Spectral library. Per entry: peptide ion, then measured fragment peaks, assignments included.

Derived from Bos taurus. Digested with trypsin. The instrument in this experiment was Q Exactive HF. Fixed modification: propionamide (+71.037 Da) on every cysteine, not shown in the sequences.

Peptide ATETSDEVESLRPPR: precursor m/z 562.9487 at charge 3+
120.08 | 189; 129.10 | 340; 130.09 | 179; 136.08 | 258; 145.10 | 405 <a2>
147.11 | 228; 155.08 | 311 <b2-18>; 159.08 | 154; 173.09 | 312 <b2>; 173.13 | 139
175.12 | 323 <y1>; 185.09 | 199; 213.09 | 166; 303.58 | 167; 369.22 | 217 <y3>
370.75 | 116; 470.10 | 139; 505.92 | 124; 533.59 | 155; 541.80 | 332 <y9^2>
545.27 | 172; 599.31 | 159 <y10^2>; 599.82 | 211 <y10^2 13C>; 642.83 | 851 <y11^2>; 693.36 | 1000 <y12^2>
748.86 | 250 <y13-18^2>; 757.87 | 699 <y13^2>; 1699.10 | 152
Match probability: 99%

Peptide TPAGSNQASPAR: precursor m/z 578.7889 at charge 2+
84.08 | 109; 86.10 | 87; 97.07 | 73; 100.39 | 74; 101.07 | 86 <imm Q>
103.07 | 64; 105.31 | 71; 110.07 | 514; 129.10 | 276; 147.11 | 118
166.06 | 359; 169.10 | 101; 171.11 | 354 <a2>; 175.12 | 202 <y1>; 186.09 | 74
199.11 | 434 <b2>; 200.14 | 89; 216.41 | 74; 223.16 | 135; 234.12 | 177
249.10 | 122; 251.15 | 923; 266.12 | 108; 267.11 | 266; 270.15 | 232 <b3>
315.20 | 130; 322.19 | 91; 343.21 | 195 <y3>; 350.14 | 101; 362.14 | 85
421.22 | 97; 430.24 | 247 <y4>; 447.16 | 552; 455.34 | 83; 465.17 | 340
470.23 | 85; 501.28 | 297 <y5>; 506.27 | 110; 515.26 | 169; 519.76 | 111 <y11-17^2>
528.26 | 1000 <y11^2>; 532.25 | 204; 537.28 | 113; 550.27 | 256; 551.26 | 113
560.25 | 497; 560.76 | 112; 569.78 | 125 <precursor-18^2>; 570.29 | 129; 629.34 | 208 <y6>
643.89 | 92; 721.47 | 82; 743.38 | 129 <y7>; 795.09 | 95; 830.40 | 135 <y8>
887.44 | 493 <y9>; 958.47 | 391 <y10>
Match probability: 99%

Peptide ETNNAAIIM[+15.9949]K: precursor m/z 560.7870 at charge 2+
86.10 | 497 <imm L/I>; 87.06 | 473 <imm N>; 102.06 | 402 <a1>; 104.03 | 154; 107.38 | 144
129.10 | 440 <y1-18>; 140.07 | 302; 147.11 | 583 <y1>; 173.13 | 321; 185.09 | 426
195.07 | 197; 203.10 | 238 <a2>; 212.97 | 494; 213.09 | 285 <b2-18>; 229.09 | 269 <int. NN>
230.11 | 256; 230.15 | 466 <y2-64>; 261.13 | 234; 283.10 | 258; 294.15 | 986 <y2>
303.55 | 187; 319.27 | 223; 327.12 | 215 <b3-18>; 331.20 | 379; 343.23 | 323 <y3-64>
396.15 | 323; 407.23 | 1000 <y3>; 424.14 | 355; 441.17 | 493 <b4-18>; 456.32 | 375 <y4-64>
495.18 | 265; 512.21 | 573 <b5-18>; 520.32 | 664 <y4>; 527.35 | 504 <y5-64>; 542.30 | 219
566.22 | 200; 583.24 | 339 <b6-18>; 591.35 | 966 <y5>; 598.39 | 205 <y6-64>; 662.39 | 381 <y6>
776.43 | 235 <y7>; 890.47 | 205 <y8>; 942.42 | 207
Match probability: 99%

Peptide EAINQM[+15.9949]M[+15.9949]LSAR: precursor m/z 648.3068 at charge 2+
126.29 | 168; 129.10 | 330; 173.09 | 441 <a2>; 175.12 | 407 <y1>; 183.08 | 174 <b2-18>
201.09 | 1000 <b2>; 212.97 | 521; 228.13 | 232 <int. IN>; 246.16 | 287 <y2>; 268.17 | 202
296.16 | 272 <b3-18>; 305.46 | 182; 333.19 | 729 <y3>; 365.19 | 233; 425.70 | 199 <y7-18^2>
446.27 | 325 <y4>; 474.21 | 402; 491.72 | 258 <y8^2>; 593.30 | 364 <y5>; 676.35 | 404 <y6-64>
740.34 | 274 <y6>; 804.41 | 413 <y7-64>; 854.45 | 287; 868.40 | 333 <y7>; 918.45 | 403
982.45 | 540 <y8>; 1018.44 | 195
Match probability: 99%

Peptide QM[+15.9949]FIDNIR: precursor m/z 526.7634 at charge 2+
84.04 | 90 <imm Q-17>; 84.08 | 150; 84.86 | 42; 86.10 | 643 <imm L/I>; 97.85 | 43
101.07 | 173 <a1>; 102.06 | 84; 110.07 | 93; 120.08 | 395 <imm F>; 129.07 | 45
129.10 | 157; 133.06 | 109; 136.08 | 76; 139.09 | 55; 147.11 | 80
158.09 | 68 <y1-17>; 166.10 | 113; 167.08 | 361; 170.86 | 49; 173.13 | 73
175.12 | 421 <y1>; 184.11 | 118; 194.09 | 154; 195.08 | 799; 201.12 | 52
212.95 | 72; 212.98 | 99; 215.14 | 57; 228.13 | 137 <int. NI>; 233.16 | 168
244.09 | 62; 246.16 | 81; 258.09 | 128 <b2-18>; 259.07 | 742 <b2-17>; 276.10 | 112 <b2>
287.15 | 59; 288.20 | 116 <y2>; 303.57 | 74; 327.61 | 45; 342.14 | 44
343.16 | 63 <int. IDN>; 376.19 | 61; 378.15 | 91; 385.99 | 49; 402.25 | 474 <y3>
406.14 | 293 <b3-17>; 427.23 | 89; 430.73 | 52; 451.23 | 46; 485.76 | 654
517.27 | 1000 <y4>; 517.76 | 834 <precursor-18^2>; 517.84 | 47; 569.27 | 63; 580.27 | 64
606.17 | 54; 619.84 | 119; 630.36 | 599 <y5>; 633.27 | 73 <b5-18>; 683.32 | 51
777.43 | 886 <y6>; 808.39 | 107
Match probability: 99%